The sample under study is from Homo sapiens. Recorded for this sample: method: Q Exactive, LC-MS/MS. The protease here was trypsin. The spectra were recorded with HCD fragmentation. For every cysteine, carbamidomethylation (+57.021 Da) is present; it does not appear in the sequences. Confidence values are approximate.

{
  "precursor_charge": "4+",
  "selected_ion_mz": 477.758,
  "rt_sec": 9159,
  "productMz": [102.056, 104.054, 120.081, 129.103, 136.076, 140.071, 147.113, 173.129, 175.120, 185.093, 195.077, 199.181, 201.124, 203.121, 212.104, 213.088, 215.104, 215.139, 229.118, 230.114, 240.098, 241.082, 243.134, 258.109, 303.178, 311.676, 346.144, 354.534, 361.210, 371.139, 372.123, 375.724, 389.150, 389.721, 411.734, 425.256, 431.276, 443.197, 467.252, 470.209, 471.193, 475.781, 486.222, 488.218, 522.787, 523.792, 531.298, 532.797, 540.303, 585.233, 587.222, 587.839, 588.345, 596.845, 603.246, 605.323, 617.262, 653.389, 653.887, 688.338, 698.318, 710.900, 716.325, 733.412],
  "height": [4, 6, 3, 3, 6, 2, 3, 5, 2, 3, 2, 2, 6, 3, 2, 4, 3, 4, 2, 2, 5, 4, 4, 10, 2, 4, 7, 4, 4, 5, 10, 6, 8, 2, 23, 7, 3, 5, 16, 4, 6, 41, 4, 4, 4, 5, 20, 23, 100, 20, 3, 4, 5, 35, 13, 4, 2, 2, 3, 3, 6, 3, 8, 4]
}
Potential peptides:
- QEMVDIIETVYRGARK, probability 99%
Formula: C82H138N24O26S | Monoisotopic mass: 1906.9935 Da | Matched intensity: 75% | Bond coverage: 11 of 15 | Species: Homo sapiens | Neutral mass: 1907.003 Da
Fragment annotation: Imm-E at 102.056, Imm-M at 104.054, y1-H2O at 129.103, Imm-Y at 136.076, y1 at 147.113, int(TV-CO) at 173.129, int(TV) at 201.124, int(VD) at 215.104, int(IE-CO) at 215.139, int(DI) at 229.118, a2 at 230.114, b2-H2O at 240.098, b2-NH3 at 241.082, int(IE) at 243.134, b2 at 258.109, int(MVD) at 346.144, b3-H2O at 371.139, b3-NH3 at 372.123, y6 2+ at 375.724, b3 at 389.150, y7 2+ at 425.256, y4 at 431.276, b4-H2O at 470.209, b4-NH3 at 471.193, y8 2+ at 475.781, b4 at 488.218, y9-H2O 2+ at 531.298, y9 2+ at 540.303, b5-H2O at 585.233, y10-H2O 2+ at 587.839, y10-H2O 2+ isotope at 588.345, y10 2+ at 596.845, b5 at 603.246, y11 2+ at 653.389, y11 2+ isotope at 653.887, a6 at 688.338, b6-H2O at 698.318, y12 2+ at 710.900, b6 at 716.325, y6-NH3 at 733.412